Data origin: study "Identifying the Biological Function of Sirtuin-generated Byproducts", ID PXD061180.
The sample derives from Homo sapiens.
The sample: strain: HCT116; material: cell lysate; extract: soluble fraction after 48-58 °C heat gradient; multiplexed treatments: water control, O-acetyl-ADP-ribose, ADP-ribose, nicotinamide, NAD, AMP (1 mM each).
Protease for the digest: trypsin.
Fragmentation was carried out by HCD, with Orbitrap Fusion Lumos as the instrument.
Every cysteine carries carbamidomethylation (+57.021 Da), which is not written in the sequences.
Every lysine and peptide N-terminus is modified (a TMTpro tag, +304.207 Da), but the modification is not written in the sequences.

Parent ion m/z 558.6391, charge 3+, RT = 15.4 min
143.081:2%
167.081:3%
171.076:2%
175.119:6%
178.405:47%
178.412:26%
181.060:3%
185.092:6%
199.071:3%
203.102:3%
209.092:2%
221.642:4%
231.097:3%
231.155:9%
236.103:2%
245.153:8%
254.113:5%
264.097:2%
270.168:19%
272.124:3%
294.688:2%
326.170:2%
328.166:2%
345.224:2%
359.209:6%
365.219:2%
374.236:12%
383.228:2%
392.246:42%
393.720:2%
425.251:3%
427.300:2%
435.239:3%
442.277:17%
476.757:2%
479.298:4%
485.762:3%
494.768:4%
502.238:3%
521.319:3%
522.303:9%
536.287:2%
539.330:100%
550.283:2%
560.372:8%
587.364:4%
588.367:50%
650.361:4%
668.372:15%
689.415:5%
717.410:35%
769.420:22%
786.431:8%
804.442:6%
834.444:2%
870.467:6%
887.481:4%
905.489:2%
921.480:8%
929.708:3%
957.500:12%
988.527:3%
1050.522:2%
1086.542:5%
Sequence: SPVESTTEPPAVR
Confidence in the match: 99%
Calculated mass: 1672.8957 Da
Share of listed intensity explained: 67%
Bond coverage: 10 of 12
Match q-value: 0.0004
Organism: Homo sapiens
Residues the ladder does not order: P2-V3, A11-V12
Peak labels:
143.081:2% "n/a"
167.081:3% "n/a"
171.076:2% "n/a"
175.119:6% "y1"
178.405:47% "n/a"
178.412:26% "n/a"
181.060:3% "n/a"
185.092:6% "internal TT-H2O"
199.071:3% "n/a"
203.102:3% "internal TT"
209.092:2% "n/a"
221.642:4% "y4(2+)"
231.097:3% "internal TE"
231.155:9% "n/a"
236.103:2% "n/a"
245.153:8% "n/a"
254.113:5% "n/a"
264.097:2% "n/a"
270.168:19% "y5(2+)"
272.124:3% "n/a"
294.688:2% "n/a"
326.170:2% "internal PVE"
328.166:2% "n/a"
345.224:2% "y3"
359.209:6% "n/a"
365.219:2% "internal PPAV"
374.236:12% "n/a"
383.228:2% "n/a"
392.246:42% "b1"
393.720:2% "n/a"
425.251:3% "y4-NH3"
427.300:2% "n/a"
435.239:3% "n/a"
442.277:17% "y4"
476.757:2% "n/a"
479.298:4% "n/a"
485.762:3% "n/a"
494.768:4% "n/a"
502.238:3% "n/a"
521.319:3% "n/a"
522.303:9% "y5-NH3"
536.287:2% "n/a"
539.330:100% "y5"
550.283:2% "n/a"
560.372:8% "a3"
587.364:4% "n/a"
588.367:50% "b3"
650.361:4% "y6-H2O"
668.372:15% "y6"
689.415:5% "a4"
717.410:35% "b4"
769.420:22% "y7"
786.431:8% "b5-H2O"
804.442:6% "b5"
834.444:2% "n/a"
870.467:6% "y8"
887.481:4% "b6-H2O"
905.489:2% "b6"
921.480:8% "n/a"
929.708:3% "n/a"
957.500:12% "y9"
988.527:3% "b7-H2O"
1050.522:2% "n/a"
1086.542:5% "y10"